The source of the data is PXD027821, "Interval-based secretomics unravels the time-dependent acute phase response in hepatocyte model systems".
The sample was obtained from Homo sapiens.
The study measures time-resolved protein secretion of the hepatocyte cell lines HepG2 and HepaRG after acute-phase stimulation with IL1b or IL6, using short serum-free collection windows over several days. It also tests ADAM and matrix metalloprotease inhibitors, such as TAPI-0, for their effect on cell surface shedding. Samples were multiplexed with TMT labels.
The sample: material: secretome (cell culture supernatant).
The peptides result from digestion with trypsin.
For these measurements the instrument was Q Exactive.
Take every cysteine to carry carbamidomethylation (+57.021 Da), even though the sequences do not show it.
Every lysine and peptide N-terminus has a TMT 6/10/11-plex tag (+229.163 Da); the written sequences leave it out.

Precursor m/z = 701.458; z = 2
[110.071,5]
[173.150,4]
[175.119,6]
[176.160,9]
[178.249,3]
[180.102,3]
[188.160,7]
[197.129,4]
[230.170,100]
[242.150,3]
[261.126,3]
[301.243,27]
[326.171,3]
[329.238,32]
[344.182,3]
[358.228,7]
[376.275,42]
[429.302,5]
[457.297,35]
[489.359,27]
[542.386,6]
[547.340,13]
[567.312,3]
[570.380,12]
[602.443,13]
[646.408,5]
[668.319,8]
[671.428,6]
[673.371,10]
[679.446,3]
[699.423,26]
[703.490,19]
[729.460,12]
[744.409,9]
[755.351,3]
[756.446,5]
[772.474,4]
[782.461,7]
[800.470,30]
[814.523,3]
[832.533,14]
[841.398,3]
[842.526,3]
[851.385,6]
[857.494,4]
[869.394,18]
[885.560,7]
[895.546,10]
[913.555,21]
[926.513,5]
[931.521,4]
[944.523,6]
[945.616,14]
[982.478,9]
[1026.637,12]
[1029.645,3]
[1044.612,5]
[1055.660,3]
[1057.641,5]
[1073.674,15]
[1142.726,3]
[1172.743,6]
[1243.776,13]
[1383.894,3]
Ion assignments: 230.170 is cleaved tag, 242.150 is int(QL), 301.243 is a1, 326.171 is int(LET-H2O), 329.238 is b1, 344.182 is int(LET), 376.275 is y1, 429.302 is a2, 457.297 is b2, 489.359 is y2, 542.386 is a3, 570.380 is b3, 602.443 is y3, 671.428 is a4, 699.423 is b4, 703.490 is y4, 772.474 is a5, 782.461 is b5-H2O, 800.470 is b5, 814.523 is y5-H2O, 832.533 is y5, 885.560 is a6, 895.546 is b6-H2O, 913.555 is b6, 945.616 is y6, 1026.637 is b7, 1055.660 is y7-H2O, 1073.674 is y7
Interpretation: VQLETIIK
How sure: 0.99
Elemental formula: C59[13C]8H118N12[15N]2O17
Calculated mass: 1400.9008 Da
Explained intensity: 70%
Bonds covered: 7 of 7